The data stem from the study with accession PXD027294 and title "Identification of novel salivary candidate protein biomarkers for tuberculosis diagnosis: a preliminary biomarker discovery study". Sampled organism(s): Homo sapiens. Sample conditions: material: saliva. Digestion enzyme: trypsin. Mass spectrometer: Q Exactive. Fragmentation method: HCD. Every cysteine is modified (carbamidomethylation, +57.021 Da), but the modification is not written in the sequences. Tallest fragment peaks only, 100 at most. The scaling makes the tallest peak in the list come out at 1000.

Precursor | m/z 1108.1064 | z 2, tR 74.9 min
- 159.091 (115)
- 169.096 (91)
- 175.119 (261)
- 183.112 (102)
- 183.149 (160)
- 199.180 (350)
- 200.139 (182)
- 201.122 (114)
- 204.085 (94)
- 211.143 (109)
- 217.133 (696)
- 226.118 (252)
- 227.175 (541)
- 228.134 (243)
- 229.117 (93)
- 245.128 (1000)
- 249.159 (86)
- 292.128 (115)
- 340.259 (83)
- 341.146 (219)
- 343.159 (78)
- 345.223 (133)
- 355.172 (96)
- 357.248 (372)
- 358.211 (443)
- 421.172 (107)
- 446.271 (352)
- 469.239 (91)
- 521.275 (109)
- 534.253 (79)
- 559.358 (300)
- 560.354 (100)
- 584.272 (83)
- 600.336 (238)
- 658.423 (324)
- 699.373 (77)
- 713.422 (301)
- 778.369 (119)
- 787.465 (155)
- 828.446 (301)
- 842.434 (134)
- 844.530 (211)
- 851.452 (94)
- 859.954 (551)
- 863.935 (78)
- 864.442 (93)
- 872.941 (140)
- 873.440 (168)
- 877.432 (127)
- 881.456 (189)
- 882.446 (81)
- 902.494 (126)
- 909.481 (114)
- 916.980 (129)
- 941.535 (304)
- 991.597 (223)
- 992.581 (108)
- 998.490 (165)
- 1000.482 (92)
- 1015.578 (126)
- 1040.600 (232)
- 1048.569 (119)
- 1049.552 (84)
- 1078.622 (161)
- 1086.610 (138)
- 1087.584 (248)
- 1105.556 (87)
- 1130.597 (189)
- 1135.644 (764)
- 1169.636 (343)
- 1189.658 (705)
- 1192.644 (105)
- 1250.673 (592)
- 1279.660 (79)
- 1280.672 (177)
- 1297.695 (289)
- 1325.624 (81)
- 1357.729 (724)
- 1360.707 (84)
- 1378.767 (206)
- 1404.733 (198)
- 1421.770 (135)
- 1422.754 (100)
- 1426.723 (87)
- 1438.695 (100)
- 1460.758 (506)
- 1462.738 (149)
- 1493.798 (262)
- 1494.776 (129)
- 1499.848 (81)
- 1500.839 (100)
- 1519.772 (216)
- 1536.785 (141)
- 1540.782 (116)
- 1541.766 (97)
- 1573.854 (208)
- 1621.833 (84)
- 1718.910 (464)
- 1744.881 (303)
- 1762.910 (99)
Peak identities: none made
First choice: no reliable match